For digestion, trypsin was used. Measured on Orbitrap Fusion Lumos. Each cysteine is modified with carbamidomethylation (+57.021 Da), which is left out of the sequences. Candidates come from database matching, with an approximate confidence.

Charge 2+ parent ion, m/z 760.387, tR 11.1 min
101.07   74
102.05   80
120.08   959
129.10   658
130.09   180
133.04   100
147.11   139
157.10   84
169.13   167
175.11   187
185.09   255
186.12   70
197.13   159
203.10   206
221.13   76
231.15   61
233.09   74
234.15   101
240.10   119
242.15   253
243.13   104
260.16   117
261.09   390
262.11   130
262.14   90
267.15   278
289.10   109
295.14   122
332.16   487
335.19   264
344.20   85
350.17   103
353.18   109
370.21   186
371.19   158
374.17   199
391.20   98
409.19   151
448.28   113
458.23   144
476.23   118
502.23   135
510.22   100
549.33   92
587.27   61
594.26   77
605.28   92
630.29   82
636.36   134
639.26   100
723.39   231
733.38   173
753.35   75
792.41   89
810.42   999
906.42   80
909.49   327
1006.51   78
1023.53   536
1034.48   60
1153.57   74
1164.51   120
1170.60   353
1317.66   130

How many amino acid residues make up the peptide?
Residues: 14.

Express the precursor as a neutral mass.
That works out to 1518.759 Da: (m/z − 1.00728) × 2.

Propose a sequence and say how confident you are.
TTFFNVSSSTLTSK (99%)

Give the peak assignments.
147.11,y1
234.15,y2
335.19,y3
448.28,y4
549.33,y5
636.36,y6
723.39,y7
810.42,y8
909.49,y9
1023.53,y10
1170.60,y11
1317.66,y12
203.10,b2
350.17,b3
129.10,y1-H2O
130.09,y1-NH3
792.41,y8-H2O
1006.51,y10-NH3
1153.57,y11-NH3
185.09,b2-H2O
332.16,b3-H2O
594.26,b5-NH3
175.11,a2
267.15,internal FF-CO
295.14,internal FF
409.19,internal FFN
120.08,imm. F

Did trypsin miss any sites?
No missed sites.

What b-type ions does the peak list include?
b2 and b3.

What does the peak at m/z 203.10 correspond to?
You are looking at b2 at m/z 203.10, which corresponds to the first 2 residues (TT), charge 1+.

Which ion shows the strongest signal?
You are looking at y8 at m/z 810.42, which corresponds to the last 8 residues (SSSTLTSK), charge 1+.